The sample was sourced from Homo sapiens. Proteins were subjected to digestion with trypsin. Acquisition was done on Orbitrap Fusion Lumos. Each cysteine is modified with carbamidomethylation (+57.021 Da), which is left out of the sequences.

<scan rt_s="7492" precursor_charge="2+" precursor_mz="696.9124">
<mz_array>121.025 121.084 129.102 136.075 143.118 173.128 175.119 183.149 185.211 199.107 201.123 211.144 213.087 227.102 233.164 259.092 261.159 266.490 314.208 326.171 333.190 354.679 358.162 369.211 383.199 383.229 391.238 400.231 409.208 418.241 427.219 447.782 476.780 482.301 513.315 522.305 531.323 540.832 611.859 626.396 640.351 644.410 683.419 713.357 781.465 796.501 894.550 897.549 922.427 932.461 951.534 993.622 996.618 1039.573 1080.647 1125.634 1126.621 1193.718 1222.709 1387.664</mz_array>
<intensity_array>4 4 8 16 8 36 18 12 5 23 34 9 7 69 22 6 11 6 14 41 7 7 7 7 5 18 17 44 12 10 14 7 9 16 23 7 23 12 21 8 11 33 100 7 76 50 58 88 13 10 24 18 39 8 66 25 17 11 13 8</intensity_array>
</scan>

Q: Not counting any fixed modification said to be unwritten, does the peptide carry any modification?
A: The answer is no.

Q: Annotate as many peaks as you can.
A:
y(1)+ +R	175.119
y(4)+ +PGA	400.231
y(5)+ +L	513.315
y(6)+ +L	626.396
y(7)+ +G	683.419
y(8)+ +L	796.501
y(9)+ +T	897.549
y(10)+ +V	996.618
y(12)+ +PE	1222.709
y(12)++	611.859
y(4)-NH3+	383.199
a(2)+	143.118
int. VTL	314.208
int. PEV	326.171
int. PEVT	427.219

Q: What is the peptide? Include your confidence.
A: GLPEVTLGLLPGAR (confidence 0.99)

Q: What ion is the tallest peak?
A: You are looking at y(7)+ at m/z 683.419, which corresponds to the last 7 residues (GLLPGAR), charge 1+.

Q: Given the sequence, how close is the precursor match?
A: m/z (calc) = 696.9141; error = -2.4 ppm.

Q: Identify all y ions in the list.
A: y1, y4, y5, y6, y7, y8, y9, y10 and y12.

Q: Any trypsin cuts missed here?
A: There are none.